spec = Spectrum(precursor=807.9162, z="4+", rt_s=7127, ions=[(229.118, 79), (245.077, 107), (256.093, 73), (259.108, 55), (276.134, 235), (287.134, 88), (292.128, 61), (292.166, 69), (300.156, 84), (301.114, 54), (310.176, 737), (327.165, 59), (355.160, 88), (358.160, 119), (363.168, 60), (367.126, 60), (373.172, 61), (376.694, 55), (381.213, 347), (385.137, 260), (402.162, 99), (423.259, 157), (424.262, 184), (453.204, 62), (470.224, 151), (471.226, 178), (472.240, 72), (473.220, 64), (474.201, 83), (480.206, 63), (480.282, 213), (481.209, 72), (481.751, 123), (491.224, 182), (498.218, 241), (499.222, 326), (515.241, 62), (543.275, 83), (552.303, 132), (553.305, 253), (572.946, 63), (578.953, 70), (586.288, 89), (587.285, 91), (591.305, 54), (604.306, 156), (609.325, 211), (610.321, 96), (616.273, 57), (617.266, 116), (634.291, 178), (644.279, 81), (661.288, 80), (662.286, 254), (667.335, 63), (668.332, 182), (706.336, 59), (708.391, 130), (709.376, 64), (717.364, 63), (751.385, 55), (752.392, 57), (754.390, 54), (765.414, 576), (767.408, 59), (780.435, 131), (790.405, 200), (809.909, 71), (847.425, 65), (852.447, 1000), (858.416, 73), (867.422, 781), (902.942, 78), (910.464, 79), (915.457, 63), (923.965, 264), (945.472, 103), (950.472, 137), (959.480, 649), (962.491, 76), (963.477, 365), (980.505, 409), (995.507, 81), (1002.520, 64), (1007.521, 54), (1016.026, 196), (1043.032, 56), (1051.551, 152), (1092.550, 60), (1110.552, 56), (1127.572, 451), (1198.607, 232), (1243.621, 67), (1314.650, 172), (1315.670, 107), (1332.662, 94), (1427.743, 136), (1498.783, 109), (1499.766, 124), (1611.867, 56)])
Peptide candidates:
1. GFSQAIKDKDELTGQDLALAFQSGVEVAYK [99%]
Theoretical neutral mass: 3227.6350 Da
Intensity explained: 64%
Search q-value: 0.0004
Source protein: DhaL domain-containing protein (SPD_0403, A0A0H2ZQS9)
Protein positions: 92-121
Taxon: Streptococcus pneumoniae
Observed mass: 3227.636 Da
Residues the ladder does not order: G1-S3, Q4-A5, K7-D8, K9-L12, G14-Q15, Y29-K30
Assignments: 852.45: y8 | 867.42: b16^2 | 310.18: y2 | 959.48: b18^2 | 765.41: y7 | 1127.57: y10 | 980.51: y9 | 963.48: y9-17 | 381.21: y3 | 923.97: b17^2 | 276.13: internal FQ | 1198.61: y11 | 480.28: y4 | 609.33: y5 | 1016.03: b19^2 | 491.22: b5 | 1314.65: b12-18 | 604.31: b6 | 1051.55: b20^2 | 950.47: b18-18^2 | 708.39: y6 | 481.75: y9-18^2 | 358.16: internal DEL | 1315.67: b12-17 | 245.08: internal DE | 402.16: internal TGQD | 1332.66: b12 | 587.29: b6-17 | 355.16: internal KDE-18 | 287.13: internal SQA | 300.16: internal DLA | 474.20: b5-17 | 229.12: internal DL | 962.49: y9-18 | 858.42: b16-18^2 | 809.91: b15^2 | 292.17: y2-18 | 847.43: b8 | 473.22: b5-18 | 915.46: b17-17^2 | 717.36: b13^2 | 292.13: b3 | 373.17: internal KDE | 363.17: internal FSQ | 1043.03: b20-17^2 | 1110.55: y10-17 | 591.31: y5-18 | 1007.52: b19-17^2 | 301.11: internal GQD

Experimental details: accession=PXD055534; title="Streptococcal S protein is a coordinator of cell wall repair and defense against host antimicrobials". The biological source of the sample is Streptococcus pneumoniae D39. Cells grown in C+Y to OD600 0.2, detergent lysis and sonication, GFP-Trap pull-down; on-bead miST digestion (deoxycholate, chloroacetamide, Trypsin/LysC), SCX desalting; LC-MS/MS on Orbitrap Exploris 480. The sample: strain: D39; material: cell lysate; medium: C+Y medium; time: exponential phase (OD600 0.2); extract: GFP-Trap pull-down. Enzyme: trypsin. Acquisition was done on Orbitrap Exploris 480.